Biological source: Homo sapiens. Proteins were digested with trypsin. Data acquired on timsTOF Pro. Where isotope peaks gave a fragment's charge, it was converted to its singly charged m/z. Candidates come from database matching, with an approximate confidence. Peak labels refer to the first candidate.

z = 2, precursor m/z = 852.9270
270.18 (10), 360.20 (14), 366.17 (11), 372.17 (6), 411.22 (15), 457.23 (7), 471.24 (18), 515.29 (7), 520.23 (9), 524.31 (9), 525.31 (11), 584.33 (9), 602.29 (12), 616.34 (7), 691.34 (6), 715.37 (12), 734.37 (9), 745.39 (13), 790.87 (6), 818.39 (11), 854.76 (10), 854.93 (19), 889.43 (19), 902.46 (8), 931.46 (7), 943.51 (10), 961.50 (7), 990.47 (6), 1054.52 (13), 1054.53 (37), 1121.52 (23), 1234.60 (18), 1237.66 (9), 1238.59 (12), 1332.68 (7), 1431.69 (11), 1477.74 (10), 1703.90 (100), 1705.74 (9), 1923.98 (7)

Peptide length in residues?
The peptide has 15 residues.

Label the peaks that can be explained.
520.23  y4
818.39  y7
889.43  y8
990.47  y9
1121.52  y10
1234.60  y11
372.17  b3
471.24  b4
584.33  b5
715.37  b6

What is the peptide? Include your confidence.
IEEVLMTAQAVEEDK (prob. 90%)

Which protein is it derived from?
Rho guanine nucleotide exchange factor 12 (ARHGEF12, Q9NZN5), residues 526 to 540.

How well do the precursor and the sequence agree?
Error +6.3 ppm vs. calculated m/z 852.9217.